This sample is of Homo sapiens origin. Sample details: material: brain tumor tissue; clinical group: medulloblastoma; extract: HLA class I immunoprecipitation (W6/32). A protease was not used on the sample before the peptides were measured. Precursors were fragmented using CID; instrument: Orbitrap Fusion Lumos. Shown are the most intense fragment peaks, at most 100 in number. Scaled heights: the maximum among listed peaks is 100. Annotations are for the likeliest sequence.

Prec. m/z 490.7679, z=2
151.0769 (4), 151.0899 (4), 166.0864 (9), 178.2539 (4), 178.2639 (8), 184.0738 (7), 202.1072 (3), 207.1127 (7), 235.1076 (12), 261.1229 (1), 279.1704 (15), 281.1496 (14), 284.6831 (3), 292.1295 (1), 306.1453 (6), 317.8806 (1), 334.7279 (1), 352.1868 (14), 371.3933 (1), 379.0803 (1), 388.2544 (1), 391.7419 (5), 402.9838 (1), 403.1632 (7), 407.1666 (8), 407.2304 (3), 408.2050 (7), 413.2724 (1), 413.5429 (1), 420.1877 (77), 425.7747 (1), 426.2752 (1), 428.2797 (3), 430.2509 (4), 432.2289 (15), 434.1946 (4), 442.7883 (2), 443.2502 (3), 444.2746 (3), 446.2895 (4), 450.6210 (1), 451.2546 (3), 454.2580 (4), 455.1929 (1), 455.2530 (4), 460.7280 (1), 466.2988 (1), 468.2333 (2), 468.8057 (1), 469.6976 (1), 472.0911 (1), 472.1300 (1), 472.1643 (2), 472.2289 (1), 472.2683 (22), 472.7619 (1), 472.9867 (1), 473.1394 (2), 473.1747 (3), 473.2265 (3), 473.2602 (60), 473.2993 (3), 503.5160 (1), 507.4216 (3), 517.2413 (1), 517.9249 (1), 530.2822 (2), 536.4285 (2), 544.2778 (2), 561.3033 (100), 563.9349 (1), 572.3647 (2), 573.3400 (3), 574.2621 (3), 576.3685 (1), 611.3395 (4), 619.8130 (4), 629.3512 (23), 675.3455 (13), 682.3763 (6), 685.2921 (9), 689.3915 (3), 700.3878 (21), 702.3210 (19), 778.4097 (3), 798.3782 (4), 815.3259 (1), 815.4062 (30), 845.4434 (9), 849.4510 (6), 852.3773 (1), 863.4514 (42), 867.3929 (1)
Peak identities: 281.1496 y2 | 352.1868 y3 | 443.2502 b4 | 451.2546 y4 | 530.2822 b5 | 611.3395 b6-H2O | 629.3512 b6 | 682.3763 b7-H2O | 700.3878 b7 | 845.4434 b8-H2O | 863.4514 b8
Peptide call: ILDTSVAYV
Certainty: 0.99
Not ruled out: none found
Theoretical neutral mass: 979.5226 Da
Mass error: -1.4 ppm
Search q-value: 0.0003
Protein: Kinesin-like protein KIF1B (KIF1B, O60333)
Residues: 1464-1472
Residues the ladder does not order: I1-T4
Apparently also in the isolation window: YAANPGQLF (2+, m/z 490.75): 166.0864 y1 | 235.1076 b2 | 279.1704 y2 | 306.1453 b3 | 407.2304 y3 | 420.1877 b4 | 517.2413 b5 | 561.3033 y5 | 574.2621 b6 | 675.3455 y6 | 702.3210 b7 | 815.4062 b8